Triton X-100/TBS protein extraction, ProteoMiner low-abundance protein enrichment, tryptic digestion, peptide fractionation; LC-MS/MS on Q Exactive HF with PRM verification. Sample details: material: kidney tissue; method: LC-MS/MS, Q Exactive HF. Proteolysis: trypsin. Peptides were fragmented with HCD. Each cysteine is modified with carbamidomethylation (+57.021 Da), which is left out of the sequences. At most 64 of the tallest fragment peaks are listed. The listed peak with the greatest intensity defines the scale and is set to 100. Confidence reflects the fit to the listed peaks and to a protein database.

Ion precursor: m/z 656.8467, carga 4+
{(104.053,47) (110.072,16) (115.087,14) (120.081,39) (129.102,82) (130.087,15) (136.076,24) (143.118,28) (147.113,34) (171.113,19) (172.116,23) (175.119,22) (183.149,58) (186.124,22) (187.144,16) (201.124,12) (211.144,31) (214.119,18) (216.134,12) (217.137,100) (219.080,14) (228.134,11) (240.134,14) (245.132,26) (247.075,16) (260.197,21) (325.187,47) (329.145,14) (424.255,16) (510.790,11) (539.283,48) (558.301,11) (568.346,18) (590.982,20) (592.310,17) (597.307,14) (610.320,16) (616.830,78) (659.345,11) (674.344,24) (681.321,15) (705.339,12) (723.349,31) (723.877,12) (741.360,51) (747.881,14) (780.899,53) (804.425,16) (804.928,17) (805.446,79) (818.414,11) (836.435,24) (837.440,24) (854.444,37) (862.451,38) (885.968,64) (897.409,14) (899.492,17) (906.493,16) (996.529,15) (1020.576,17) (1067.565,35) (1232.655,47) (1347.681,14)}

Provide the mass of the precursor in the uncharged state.
First m/z − 1.00728, then × 4: 2623.358 Da.

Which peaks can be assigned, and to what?
217.137,ML-CO internal
129.102,y1-H2O
805.446,y7
616.830,y11++
885.968,y16++
183.149,LP-CO internal
780.899,y14++
741.360,b7
539.283,PINVD internal
1232.655,y11
325.187,PIN internal
104.053,Imm-M
854.444,b8
147.113,y1
211.144,LP internal
723.349,b7-H2O
245.132,ML internal
136.076,Imm-Y
837.440,y15++
836.435,b8-H2O
674.344,y12++
186.124,KG internal
260.197,y2
590.982,y16+++
214.119,NV internal
592.310,b6-H2O
1020.576,y9
610.320,b6
424.255,PINV internal
130.087,y1-NH3
1347.681,y12
240.134,b2-H2O
329.145,NVD internal
216.134,SK internal
723.877,y13++
510.790,y9++
659.345,PGEYVL internal
228.134,IN internal

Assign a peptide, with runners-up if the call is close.
- EKGPPTMLPINVDPDSKPGEYVLK [near certain, 99%]

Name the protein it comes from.
Protein furry homolog (FRY, Q5TBA9), residues 45 to 68.